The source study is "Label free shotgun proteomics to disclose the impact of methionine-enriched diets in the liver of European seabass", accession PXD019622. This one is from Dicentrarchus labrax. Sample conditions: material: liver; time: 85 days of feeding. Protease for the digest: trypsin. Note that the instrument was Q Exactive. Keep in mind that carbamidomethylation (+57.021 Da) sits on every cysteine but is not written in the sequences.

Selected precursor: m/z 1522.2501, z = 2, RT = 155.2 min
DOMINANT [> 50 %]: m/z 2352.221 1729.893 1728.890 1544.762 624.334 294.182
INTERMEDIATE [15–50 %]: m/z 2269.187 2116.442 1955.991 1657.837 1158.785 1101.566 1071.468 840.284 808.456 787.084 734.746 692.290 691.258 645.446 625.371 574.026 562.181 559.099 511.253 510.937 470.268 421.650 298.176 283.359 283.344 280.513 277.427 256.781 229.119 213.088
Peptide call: LDNYDAPDIANIAISNELFEEAFAIFK
Confidence in the match: probable
Other possibilities: none found
Calculated monoisotopic mass: 3042.4862 Da | Error: -0.2 ppm | Matched intensity: 54% | Bond coverage: 9 of 26
Fragment assignments: {"b2": 229.119, "y2": 294.182, "internal-PDIAN": 511.253, "internal-PDIANI": 624.334, "y5": 625.371, "b6": 692.290, "b10-NH3": 1071.468, "y9": 1101.566, "y13": 1544.762, "y14": 1657.837, "y15": 1728.890, "y15 13C": 1729.893, "y17": 1955.991, "y21": 2352.221}